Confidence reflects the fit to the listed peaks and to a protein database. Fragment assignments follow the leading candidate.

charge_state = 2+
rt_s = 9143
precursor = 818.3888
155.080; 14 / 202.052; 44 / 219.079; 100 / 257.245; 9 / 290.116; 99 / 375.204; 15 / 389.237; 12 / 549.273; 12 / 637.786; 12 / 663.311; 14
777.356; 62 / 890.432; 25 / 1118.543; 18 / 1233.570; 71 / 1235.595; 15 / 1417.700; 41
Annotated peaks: {"389.237": "y3+", "549.273": "y4+", "663.311": "y5+", "777.356": "y6+", "890.432": "y7+", "1118.543": "y9+", "1233.570": "y10+", "1417.700": "y12+", "219.079": "b2+", "290.116": "b3+", "155.080": "b2-CH4SO+"}
Interpretation: AM[+15.9949]ALDDLINNC[+57.0215]LEK
Confidence in the match: very high
Mods: oxidation on M2 and carbamidomethylation on C11; Chemical formula: C67H114N18O25S2; Precursor mass error: -0.8 ppm; Share of listed intensity explained: 83%; Backbone bonds with an ion: 9 of 13; Neutral mass: 1634.763 Da; Residues whose order the peaks leave open: A1-M2, D6-L7, L12-K14

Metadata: The sample: organism: Trichodesmium; material: colonies of mixed morphology; setting: open ocean surface, subtropical Atlantic; extract: SDS protein extract, tryptic digest. The protein sample was treated with trypsin for digestion. The instrument used was Q Exactive HF.